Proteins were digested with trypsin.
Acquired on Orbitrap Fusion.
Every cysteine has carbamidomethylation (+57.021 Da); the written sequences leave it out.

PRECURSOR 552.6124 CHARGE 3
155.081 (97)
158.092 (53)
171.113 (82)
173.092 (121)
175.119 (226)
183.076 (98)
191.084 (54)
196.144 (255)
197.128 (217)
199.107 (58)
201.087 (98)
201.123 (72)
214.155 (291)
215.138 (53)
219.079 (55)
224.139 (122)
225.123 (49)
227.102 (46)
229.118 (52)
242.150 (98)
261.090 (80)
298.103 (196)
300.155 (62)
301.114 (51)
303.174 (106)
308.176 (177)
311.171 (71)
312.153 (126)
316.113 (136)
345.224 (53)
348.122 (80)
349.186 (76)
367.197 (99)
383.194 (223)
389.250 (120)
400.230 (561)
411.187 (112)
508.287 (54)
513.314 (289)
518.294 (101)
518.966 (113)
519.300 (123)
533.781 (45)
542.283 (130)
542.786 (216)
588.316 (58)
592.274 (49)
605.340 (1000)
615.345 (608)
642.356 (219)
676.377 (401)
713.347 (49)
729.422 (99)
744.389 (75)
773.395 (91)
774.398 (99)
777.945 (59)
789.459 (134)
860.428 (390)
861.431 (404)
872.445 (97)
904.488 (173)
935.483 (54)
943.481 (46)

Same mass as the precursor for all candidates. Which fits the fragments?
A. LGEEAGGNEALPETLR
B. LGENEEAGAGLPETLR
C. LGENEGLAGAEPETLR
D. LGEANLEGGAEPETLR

C = LGENEGLAGAEPETLR. How many b and y ions match? 8 for A, 7 for B, 11 for C and 9 for D.

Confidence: 0.99
Fragment assignments: y5 = 615.345 | y1 = 175.119 | y5²⁺ = 308.176 | y3 = 389.250 | y4 = 518.294 | y8 = 872.445 | b2 = 171.113 | y6 = 744.389 | b3 = 300.155 | y1-NH3 = 158.092 | b7 = 713.347 | y9 = 943.481
Likely also present: QLSMELPAGR, charge 2, m/z 551.29; its peaks: b2 = 242.150 | y3 = 303.174 | y4 = 400.230 | y5 = 513.314 | y6 = 642.356 | y7 = 773.395 | y8 = 860.428